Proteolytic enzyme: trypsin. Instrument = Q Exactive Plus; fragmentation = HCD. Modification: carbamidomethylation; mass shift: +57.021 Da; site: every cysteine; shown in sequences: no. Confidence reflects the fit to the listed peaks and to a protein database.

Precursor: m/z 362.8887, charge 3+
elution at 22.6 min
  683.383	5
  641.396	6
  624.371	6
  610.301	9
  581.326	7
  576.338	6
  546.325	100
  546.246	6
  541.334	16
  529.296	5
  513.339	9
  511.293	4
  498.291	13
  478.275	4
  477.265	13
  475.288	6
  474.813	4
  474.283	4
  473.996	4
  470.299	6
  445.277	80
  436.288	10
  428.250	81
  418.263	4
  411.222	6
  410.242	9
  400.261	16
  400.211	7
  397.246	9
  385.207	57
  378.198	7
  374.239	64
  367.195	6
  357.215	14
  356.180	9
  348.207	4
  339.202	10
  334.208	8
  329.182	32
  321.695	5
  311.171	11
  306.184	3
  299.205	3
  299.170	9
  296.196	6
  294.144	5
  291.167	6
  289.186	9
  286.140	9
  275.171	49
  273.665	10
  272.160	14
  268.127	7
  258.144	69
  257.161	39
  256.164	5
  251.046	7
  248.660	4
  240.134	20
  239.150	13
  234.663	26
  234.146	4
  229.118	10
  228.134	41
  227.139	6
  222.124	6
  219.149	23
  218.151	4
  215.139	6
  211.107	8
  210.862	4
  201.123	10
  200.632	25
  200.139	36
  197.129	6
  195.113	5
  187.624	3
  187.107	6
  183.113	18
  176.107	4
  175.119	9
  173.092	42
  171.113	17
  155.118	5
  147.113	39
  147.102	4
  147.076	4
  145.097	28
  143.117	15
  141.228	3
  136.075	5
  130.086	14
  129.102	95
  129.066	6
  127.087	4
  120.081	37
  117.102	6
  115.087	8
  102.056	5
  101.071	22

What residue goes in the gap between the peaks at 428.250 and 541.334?
It works out to 113.084, which fits leucine or isoleucine (L/I) (residue mass 113.084).

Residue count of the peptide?
10 amino acid residues.

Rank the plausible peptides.
AKEVITAVQK - 0.99

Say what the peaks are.
101.071 -> imm. Q, 102.056 -> imm. E, 129.102 -> y1-H2O, 130.086 -> y1-NH3, 143.117 -> int. AV-CO, 145.097 -> int. TA-CO, 147.113 -> y1, 171.113 -> int. AV, 173.092 -> int. TA, 183.113 -> b2-NH3, 187.624 -> y3 2+, 197.129 -> int. IT-H2O, 200.139 -> b2, 201.123 -> int. EV-CO, 211.107 -> int. EV-H2O, 215.139 -> int. IT, 228.134 -> int. VQ, 229.118 -> int. EV, 257.161 -> y2-H2O, 258.144 -> y2-NH3, 272.160 -> int. TAV, 273.665 -> y5 2+, 275.171 -> y2, 299.170 -> int. AVQ, 311.171 -> b3-H2O, 321.695 -> b6 2+, 329.182 -> b3, 348.207 -> b7-H2O 2+, 357.215 -> b7 2+, 374.239 -> y3, 410.242 -> b4-H2O, 411.222 -> b4-NH3, 428.250 -> b4, 445.277 -> y4, 470.299 -> int. KEVI, 513.339 -> a5, 529.296 -> y5-NH3, 541.334 -> b5, 546.325 -> y5, 624.371 -> b6-H2O, 641.396 -> y6-H2O